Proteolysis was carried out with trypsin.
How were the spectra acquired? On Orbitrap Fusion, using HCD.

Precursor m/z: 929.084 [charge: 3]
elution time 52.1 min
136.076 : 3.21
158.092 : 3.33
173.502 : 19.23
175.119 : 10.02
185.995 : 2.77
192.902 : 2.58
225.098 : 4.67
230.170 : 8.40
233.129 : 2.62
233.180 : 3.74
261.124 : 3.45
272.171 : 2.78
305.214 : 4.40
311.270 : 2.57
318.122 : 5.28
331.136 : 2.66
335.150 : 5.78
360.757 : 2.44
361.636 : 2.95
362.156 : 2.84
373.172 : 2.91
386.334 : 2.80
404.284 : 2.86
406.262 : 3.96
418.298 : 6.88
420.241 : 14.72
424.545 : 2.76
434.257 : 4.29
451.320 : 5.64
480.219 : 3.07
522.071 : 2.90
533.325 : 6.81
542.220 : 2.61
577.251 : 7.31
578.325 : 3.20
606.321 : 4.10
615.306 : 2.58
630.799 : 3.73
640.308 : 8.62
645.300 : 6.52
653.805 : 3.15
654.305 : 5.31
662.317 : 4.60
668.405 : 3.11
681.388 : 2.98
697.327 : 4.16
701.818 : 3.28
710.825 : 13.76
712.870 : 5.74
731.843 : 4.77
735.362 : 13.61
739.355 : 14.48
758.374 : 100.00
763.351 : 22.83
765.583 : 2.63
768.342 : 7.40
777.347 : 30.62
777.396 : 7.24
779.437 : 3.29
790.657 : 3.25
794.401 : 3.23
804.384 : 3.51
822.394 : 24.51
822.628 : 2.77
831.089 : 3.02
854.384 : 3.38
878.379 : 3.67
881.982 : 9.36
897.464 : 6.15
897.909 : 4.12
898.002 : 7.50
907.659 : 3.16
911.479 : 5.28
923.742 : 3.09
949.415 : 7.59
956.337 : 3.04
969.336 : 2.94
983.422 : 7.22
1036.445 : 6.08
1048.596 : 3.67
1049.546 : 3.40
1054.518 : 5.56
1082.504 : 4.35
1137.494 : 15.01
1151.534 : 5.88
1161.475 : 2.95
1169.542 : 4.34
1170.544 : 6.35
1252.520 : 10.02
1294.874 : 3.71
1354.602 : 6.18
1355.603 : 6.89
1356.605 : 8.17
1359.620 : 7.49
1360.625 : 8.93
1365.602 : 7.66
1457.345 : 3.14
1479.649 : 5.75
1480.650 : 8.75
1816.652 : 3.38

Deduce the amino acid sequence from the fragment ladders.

Taking the precursor at m/z 929.084 with its charge of 3+, we get a neutral mass of 2784.230 Da.

Series: y; read from: C-terminus; start: water plus a proton (19.018):
y1 175.119: +156.101 = R
y2 335.150: +160.031 = C(+57.02)
y? 577.251: +242.101 = a gap that fits N + Q (order open)
y? 763.351: +186.100 = a gap that fits S + V (order open)
y? 878.379: +115.028 = D
y? 949.415: +71.036 = A
y? 1036.445: +87.030 = S
y? 1137.494: +101.049 = T
y? 1252.520: +115.026 = D
y? 1365.602: +113.082 = L/I
y? 1479.649: +114.047 = N
Final y -> MH+: 1305.59 = a gap that this step does not resolve

From the N-terminus, the b series, with one proton (1.007) as its origin:
b1 420.241: +419.234 = D with the terminal +304.21
b2 606.321: +186.080 = W
b3 735.362: +129.041 = E
b4 822.394: +87.032 = S
b6 1082.504: +260.110 = a gap that fits L/I + M(+15.99), or P + Y (order open)
b7 1169.542: +87.038 = S

Across the two ladders, b 1169.542 to the complement of y 1479.649: 137.05 = H

Combined: (+304.21)-DWES(260.110 Da)SHNLDTSAD(186.100 Da)(242.101 Da)C(+57.02)R. These steps give only the mass of each gap. L is written for L/I.

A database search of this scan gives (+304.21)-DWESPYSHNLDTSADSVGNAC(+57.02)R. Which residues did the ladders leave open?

PY weighs 260.116, for the gap of 260.110.
SV weighs 186.100, for the gap of 186.100.
GNA weighs 242.102, for the gap of 242.101.
The peptide's calculated mass is 2784.237 Da.

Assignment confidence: 99%
Peak labels: 136.076: imm(Y), 158.092: y1-NH3, 175.119: y1, 225.098: internal-SH, 233.129: internal-PY-CO, 261.124: internal-PY, 305.214: intact tag, 318.122: y2-NH3, 335.150: y2, 373.172: y7-H2O 2+, 420.241: b1, 480.219: internal-HNLD, 577.251: y5, 578.325: a2, 606.321: b2, 653.805: b8 2+, 701.818: b9-H2O 2+, 710.825: b9 2+, 735.362: b3, 763.351: y7, 794.401: a4, 804.384: b4-H2O, 822.394: b4, 878.379: y8, 949.415: y9, 1036.445: y10, 1054.518: a6, 1082.504: b6, 1137.494: y11, 1151.534: b7-H2O, 1169.542: b7, 1252.520: y12, 1365.602: y13, 1479.649: y14, 1480.650: y14 iso1